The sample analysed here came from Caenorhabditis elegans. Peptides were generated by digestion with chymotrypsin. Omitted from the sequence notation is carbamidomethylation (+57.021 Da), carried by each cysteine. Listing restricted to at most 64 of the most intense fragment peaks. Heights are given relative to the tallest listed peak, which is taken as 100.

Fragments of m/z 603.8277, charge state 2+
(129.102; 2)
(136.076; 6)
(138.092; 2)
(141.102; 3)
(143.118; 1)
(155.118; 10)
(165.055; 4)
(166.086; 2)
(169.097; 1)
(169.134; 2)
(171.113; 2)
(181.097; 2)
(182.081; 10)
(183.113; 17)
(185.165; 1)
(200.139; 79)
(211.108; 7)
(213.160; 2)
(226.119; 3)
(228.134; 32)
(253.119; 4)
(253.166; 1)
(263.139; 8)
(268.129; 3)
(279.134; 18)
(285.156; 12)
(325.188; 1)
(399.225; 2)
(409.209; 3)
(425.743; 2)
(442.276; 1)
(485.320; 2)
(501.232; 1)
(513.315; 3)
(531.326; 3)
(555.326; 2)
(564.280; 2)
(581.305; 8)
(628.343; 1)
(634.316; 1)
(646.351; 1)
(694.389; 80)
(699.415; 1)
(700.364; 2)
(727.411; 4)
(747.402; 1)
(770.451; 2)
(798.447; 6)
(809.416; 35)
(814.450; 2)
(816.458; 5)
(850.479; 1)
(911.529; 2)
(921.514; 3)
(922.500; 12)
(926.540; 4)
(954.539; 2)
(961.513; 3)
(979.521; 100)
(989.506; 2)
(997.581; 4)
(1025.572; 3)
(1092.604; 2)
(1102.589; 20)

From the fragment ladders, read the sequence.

Precursor: m/z 603.8277; charge: 2+; neutral mass: 1205.641 Da.

y ladder from the C-terminus, baseline water + proton = 19.018:
y1 182.081: +163.063 = Y
y2 253.119: +71.038 = A
y(n) 581.305: +328.186 = a gap of unknown composition
y(n) 694.389: +113.084 = L/I
y(n) 809.416: +115.027 = D
y(n) 922.500: +113.084 = L/I
y(n) 979.521: +57.021 = G
y(n) 1092.604: +113.083 = L/I
From the end of the y ladder to the whole peptide (MH+): 114.04 = N

b series | from N-terminus | start H+ (1.007):
b2 228.134: +227.127 = perhaps A + R, or L/I + N, or Q + V (order unknown)
b3 285.156: +57.022 = G
b(n) 954.539: +669.383 = a gap of unknown composition
b(n) 1025.572: +71.033 = A
Step from the last b ion to MH+ less water: 163.07 = Y

The steps fix NLGLDL(328.186 Da)AY, where a mass stands for residues that they leave open. Read L as L or I.

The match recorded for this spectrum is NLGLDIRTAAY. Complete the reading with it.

328.186 Da is RTA, whose residues add up to 328.186.
Peptide mass: 1205.640 Da (calculated).

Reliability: almost certain, 99%
Peak assignments: 136.08 [imm Y], 143.12 [LG-CO internal], 171.11 [LG internal], 182.08 [y1], 200.14 [a2], 211.11 [b2-NH3], 228.13 [b2], 253.12 [y2], 268.13 [b3-NH3], 285.16 [b3], 399.23 [LGLD internal], 442.28 [IRTA internal], 564.28 [y5-NH3], 581.31 [y5], 694.39 [y6], 809.42 [y7], 922.50 [y8], 926.54 [a9], 954.54 [b9], 961.51 [y9-H2O], 979.52 [y9], 997.58 [a10], 1025.57 [b10], 1092.60 [y10]